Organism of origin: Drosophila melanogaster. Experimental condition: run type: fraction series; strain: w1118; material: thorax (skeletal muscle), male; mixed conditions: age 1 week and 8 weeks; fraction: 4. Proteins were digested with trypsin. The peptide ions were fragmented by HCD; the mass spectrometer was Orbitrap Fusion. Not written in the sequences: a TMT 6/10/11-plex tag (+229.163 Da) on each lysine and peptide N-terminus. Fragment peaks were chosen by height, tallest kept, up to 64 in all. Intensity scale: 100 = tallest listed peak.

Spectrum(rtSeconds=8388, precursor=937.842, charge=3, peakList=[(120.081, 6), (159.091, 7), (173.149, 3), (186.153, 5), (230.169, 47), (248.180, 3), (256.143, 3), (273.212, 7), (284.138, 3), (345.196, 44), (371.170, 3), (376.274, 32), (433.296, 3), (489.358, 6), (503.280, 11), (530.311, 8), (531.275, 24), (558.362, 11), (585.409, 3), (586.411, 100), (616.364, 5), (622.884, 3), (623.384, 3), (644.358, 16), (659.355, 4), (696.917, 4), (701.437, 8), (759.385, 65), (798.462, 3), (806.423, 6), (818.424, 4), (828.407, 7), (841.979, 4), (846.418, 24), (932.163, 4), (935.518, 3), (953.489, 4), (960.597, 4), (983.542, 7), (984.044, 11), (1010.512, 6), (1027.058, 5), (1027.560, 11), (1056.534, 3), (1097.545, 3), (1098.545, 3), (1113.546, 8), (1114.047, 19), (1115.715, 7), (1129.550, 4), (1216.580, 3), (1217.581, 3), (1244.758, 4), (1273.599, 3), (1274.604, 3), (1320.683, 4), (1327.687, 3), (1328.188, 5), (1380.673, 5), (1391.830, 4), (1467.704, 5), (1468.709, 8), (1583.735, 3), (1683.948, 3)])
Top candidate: DWLDSPWSGFFEGKDPLK
ID confidence: probable
Mods: only the fixed ones | Formula: C125[13C]12H198N25[15N]3O35 | Calculated mass: 2810.4888 Da | Explained intensity: 85% | Bonds covered: 15 of 17 | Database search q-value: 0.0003 | Protein: 2-oxoglutarate dehydrogenase, mitochondrial (Ogdh1, A8JNU6) | Protein's organism: Drosophila melanogaster | Precursor neutral mass: 2810.504 Da | Order not fixed by the main ion series: P6-W7, G13-K14
Fragment ions: imm. F at 120.08, imm. W at 159.09, whole tag at 230.17, internal PW-CO at 256.14, internal PW at 284.14, b1 at 345.20, internal SPW at 371.17, y1 at 376.27, y2 at 489.36, a2 at 503.28, internal GKD at 530.31, b2 at 531.28, y6^2+ at 558.36, y3 at 586.41, a3 at 616.36, y7^2+ at 622.88, y7^2+ isotope at 623.38, b3 at 644.36, internal EGKD at 659.36, y4 at 701.44, b4 at 759.39, y10^2+ at 798.46, a5 at 818.42, b5-H2O at 828.41, y11^2+ at 841.98, b5 at 846.42, precursor-NH3^3+ at 932.16, y13^2+ at 983.54, y13^2+ isotope at 984.04, y14^2+ at 1027.06, y14^2+ isotope at 1027.56, b15^2+ at 1113.55, b15^2+ isotope at 1114.05, y6 at 1115.72, b7 at 1129.55, b8 at 1216.58, b8 isotope at 1217.58, y7 at 1244.76, b9 at 1273.60, b9 isotope at 1274.60, y8 at 1391.83